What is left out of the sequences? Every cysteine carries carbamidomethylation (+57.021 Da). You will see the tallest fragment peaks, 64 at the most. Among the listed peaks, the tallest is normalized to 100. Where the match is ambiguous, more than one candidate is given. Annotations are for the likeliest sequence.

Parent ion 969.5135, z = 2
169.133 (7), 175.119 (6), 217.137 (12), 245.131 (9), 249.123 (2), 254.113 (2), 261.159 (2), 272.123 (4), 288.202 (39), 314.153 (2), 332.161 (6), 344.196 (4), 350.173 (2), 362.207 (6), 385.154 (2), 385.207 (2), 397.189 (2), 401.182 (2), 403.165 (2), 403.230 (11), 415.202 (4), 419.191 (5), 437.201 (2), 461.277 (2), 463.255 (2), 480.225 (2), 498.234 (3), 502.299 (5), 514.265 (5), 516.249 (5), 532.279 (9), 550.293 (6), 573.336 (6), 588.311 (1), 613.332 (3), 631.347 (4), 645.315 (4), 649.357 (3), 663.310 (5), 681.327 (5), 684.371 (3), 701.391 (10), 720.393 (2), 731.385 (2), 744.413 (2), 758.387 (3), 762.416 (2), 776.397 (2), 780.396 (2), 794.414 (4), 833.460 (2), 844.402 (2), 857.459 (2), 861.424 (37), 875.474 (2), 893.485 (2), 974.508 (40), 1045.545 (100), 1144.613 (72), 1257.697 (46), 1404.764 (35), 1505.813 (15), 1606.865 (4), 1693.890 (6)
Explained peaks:
y1 +R 175.12
y2 +L 288.20
y3 +D 403.23
y4 +V 502.30
y5 +A 573.34
y6 +Q 701.39
y7 +C 861.42
y8 +I 974.51
y9 +A 1045.55
y10 +V 1144.61
y11 +L 1257.70
y12 +F 1404.76
y13 +T 1505.81
y14 +T 1606.87
y15 +S 1693.89
b2 +LM 245.13
b3 +S 332.16
b6 +TTF 681.33
b7 +L 794.41
b8 +V 893.49
y6-NH3 684.37
y7-NH3 844.40
b3-H2O 314.15
b4-H2O 415.20
b5-H2O 516.25
b7-H2O 776.40
b8-H2O 875.47
a2 217.14
internal TF 249.12
internal FL 261.16
internal TFL-H2O 344.20
internal TTF 350.17
internal TFL 362.21
internal STTF 437.20
internal TFLV 461.28
internal TTFL 463.26
Ranked matches:
1) LMSTTFLVAICQAVDLR	99%
Chemical formula: C85H144N22O25S2
Error: +0.5 ppm
Bond coverage: 15 of 16
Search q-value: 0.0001
Order not shown by the fragments: L1-M2

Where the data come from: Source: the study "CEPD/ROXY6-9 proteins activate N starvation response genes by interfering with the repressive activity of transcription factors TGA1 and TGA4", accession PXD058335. This sample is of Arabidopsis thaliana origin. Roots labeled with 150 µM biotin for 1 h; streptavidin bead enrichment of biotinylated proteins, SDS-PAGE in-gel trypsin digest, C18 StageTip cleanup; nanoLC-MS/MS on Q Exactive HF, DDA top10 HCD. Digestion was done with trypsin. Instrument | Q Exactive HF. Note that fragments of known charge are reported as if singly charged.